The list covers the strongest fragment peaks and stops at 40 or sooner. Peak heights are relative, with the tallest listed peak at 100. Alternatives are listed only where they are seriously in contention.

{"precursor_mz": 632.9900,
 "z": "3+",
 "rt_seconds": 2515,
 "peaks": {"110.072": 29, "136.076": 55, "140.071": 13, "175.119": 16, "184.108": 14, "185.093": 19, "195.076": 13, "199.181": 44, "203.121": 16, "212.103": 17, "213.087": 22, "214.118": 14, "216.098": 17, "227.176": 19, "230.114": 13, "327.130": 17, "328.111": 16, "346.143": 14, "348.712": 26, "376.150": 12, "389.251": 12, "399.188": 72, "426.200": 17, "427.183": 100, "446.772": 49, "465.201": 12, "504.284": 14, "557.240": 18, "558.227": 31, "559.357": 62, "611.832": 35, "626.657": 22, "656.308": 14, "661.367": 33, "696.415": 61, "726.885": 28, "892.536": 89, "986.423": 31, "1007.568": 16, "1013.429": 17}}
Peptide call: QTDVMVNTDPVHGLLTR selected as M+1, probability 90%
Mods: none
Elemental formula: C80H134N24O27S
Monoisotopic mass: 1894.9571 Da
Explained intensity: 79%
Order not shown by the fragments: Q1-T2, D3-V4, N7-T8, P10-V11, G13-L14, L15-T16
Peaks accounted for: 175.12 = y1, 389.25 = y3, 559.36 = y5, 696.42 = y6, 348.71 = y6++, 892.54 = y8, 446.77 = y8++, 1007.57 = y9, 504.28 = y9++, 611.83 = y11++, 661.37 = y12++, 726.89 = y13++, 230.11 = b2, 212.10 = b2-H2O, 213.09 = b2-NH3, 327.13 = b3-H2O, 328.11 = b3-NH3, 426.20 = b4-H2O, 427.18 = b4-NH3, 557.24 = b5-H2O, 558.23 = b5-NH3, 656.31 = b6-H2O, 986.42 = b9-H2O, 626.66 = p-H2O+++, 199.18 = int(LL-CO), 214.12 = int(VN), 216.10 = int(NT), 227.18 = int(LL), 346.14 = int(DVM), 110.07 = imm(H)

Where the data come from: The sample was sourced from Homo sapiens. Ions fragmented via HCD.